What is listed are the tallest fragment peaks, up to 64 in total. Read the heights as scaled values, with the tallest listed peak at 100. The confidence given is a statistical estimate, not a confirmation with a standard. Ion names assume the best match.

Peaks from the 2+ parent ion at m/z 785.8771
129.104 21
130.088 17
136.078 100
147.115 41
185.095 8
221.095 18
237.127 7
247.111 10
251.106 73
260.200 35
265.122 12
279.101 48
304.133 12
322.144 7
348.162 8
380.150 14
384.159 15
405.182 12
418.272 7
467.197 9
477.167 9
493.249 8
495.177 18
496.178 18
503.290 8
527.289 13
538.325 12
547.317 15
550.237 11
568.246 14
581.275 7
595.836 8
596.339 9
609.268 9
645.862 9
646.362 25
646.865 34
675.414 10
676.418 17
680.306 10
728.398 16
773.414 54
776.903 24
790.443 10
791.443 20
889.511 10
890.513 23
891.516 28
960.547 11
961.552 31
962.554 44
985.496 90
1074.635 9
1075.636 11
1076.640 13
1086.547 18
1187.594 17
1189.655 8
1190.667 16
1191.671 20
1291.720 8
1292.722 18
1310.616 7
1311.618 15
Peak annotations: 136.078 is imm Y, 985.496 is y9, 773.414 is y7, 147.115 is y1, 260.200 is y2, 129.104 is y1-H2O, 221.095 is b2, 1086.547 is y10, 130.088 is y1-NH3, 1187.594 is y11, 384.159 is b3, 547.317 is y5, 568.246 is b5-H2O, 304.133 is int(GYT-H2O), 467.197 is b4-H2O, 493.249 is y9++, 418.272 is y4, 322.144 is int(GYT)
Top candidate: YGYTTPDPEEASLK
Est. probability: 99%
PTMs: none; Monoisotopic mass: 1569.7199 Da; Bonds covered: 9 of 13; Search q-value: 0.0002; From protein: DeoR/GlpR family DNA-binding transcription regulator (RAK27_05925, A0AAW9JUA1); Location: 178-191; Order not fixed by the main ion series: Y1-G2, P6-D7, P8-E9, A11-S12
Likely also present: DYTDLAVDKGTEIK, charge 2, m/z 784.40; its peaks: 279.101 is b2, 380.150 is b3, 495.177 is b4, 675.414 is y6, 790.443 is y7, 889.511 is y8, 960.547 is y9

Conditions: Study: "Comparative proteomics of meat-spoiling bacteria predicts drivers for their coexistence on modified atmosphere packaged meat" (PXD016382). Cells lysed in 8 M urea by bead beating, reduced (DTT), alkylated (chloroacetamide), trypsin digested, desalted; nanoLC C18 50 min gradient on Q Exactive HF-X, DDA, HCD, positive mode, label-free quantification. The sample: material: bacterial cells; medium: meat simulation medium; time: exponential growth phase. Proteins were cut into peptides with trypsin. Acquired on Q Exactive HF-X with HCD.